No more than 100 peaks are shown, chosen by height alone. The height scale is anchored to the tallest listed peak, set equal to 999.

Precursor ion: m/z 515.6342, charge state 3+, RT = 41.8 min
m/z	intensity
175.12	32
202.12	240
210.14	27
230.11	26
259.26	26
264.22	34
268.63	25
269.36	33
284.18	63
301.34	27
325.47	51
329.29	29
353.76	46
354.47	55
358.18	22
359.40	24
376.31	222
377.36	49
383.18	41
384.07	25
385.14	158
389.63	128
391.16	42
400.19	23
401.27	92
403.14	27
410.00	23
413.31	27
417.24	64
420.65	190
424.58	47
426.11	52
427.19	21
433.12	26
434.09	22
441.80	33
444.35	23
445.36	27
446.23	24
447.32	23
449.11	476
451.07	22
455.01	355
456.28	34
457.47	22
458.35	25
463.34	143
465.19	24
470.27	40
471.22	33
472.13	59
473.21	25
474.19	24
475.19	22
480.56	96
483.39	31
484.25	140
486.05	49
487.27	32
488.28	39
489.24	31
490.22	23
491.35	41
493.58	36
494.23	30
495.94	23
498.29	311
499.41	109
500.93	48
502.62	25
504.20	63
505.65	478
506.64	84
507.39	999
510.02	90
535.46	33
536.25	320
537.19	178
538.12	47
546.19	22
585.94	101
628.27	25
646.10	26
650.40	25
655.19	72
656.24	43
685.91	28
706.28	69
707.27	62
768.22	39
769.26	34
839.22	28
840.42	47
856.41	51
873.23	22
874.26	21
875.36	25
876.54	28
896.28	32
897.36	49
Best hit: [TMT6plex]-GAPEAIAGLC[Carbamidomethyl]K[TMT6plex]
Confidence: 98%
Precursor error: +0.6 ppm | Cleavages seen: 7 of 10 | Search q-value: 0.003 | Residues whose order the peaks leave open: G1-P3, E4-A5
Peak labels: 505.65 -> b9++, 449.11 -> b8++, 455.01 -> b3, 536.25 -> y2, 376.31 -> y1, 420.65 -> b7++, 385.14 -> b6++, 389.63 -> y5++, 655.19 -> b5, 706.28 -> y4, 377.36 -> y1 13C

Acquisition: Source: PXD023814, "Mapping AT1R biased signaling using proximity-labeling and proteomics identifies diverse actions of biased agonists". The sample originates from Homo sapiens. Doxycycline-induced AT1R-APEX cells, biotin-phenol/H2O2 labeling, TCA precipitation, streptavidin enrichment, LysC/trypsin on-bead digestion, SL-TMT labeling and pooling, Sep-Pak C18; Orbitrap Fusion / Fusion Lumos LC-MS/MS. The sample: material: cells (streptavidin-enriched proximity-labeled proteins); genotype: doxycycline-inducible AT1R-APEX overexpression; extract: biotin-streptavidin enrichment; method: TMT multiplexed labeling, Orbitrap. Proteins were cut into peptides with trypsin. Fragmentation was done with CID. Low-resolution MS/MS; allow 0.5 m/z on fragment masses.